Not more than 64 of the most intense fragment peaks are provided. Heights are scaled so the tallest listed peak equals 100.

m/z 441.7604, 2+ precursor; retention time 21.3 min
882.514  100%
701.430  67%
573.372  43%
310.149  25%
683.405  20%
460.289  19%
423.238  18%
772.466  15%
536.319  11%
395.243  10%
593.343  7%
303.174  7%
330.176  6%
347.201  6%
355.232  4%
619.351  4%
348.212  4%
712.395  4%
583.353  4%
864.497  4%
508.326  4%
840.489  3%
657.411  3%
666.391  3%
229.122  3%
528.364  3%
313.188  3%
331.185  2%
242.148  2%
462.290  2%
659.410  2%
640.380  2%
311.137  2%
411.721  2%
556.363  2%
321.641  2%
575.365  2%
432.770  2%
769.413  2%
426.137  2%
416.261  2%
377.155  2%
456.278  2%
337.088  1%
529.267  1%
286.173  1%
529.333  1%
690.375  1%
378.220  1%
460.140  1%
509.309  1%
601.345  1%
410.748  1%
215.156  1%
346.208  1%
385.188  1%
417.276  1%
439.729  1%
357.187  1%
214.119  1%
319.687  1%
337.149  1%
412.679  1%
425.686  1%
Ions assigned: y(3) +GAR at 303.174; b(3) +AVA at 242.148; b(4) +L at 355.232; b(6) +PG at 509.309; y(4)-NH3 at 357.187; b(8)-H2O at 619.351; precursor at 882.514
Possible sequences:
#1 AVALPGAGAR: 0.90
Modifications: none | Molecular formula: C38H67N13O11 | Calculated monoisotopic mass: 881.5083 Da | Mass error: -2.3 ppm | Explained intensity: 26% | Bonds covered: 4 of 9 | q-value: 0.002 | Protein match: Biotin carboxylase (CCNA_03320, A0A0H3CBA7) | Protein's organism: Caulobacter vibrioides | Observed mass: 881.506 Da

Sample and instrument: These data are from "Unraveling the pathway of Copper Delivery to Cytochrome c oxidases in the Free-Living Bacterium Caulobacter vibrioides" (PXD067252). Taxonomy: Caulobacter vibrioides NA1000. Experimental condition: strain: NA1000; material: whole cells. Proteins were digested with trypsin. MS/MS acquired on timsTOF Pro.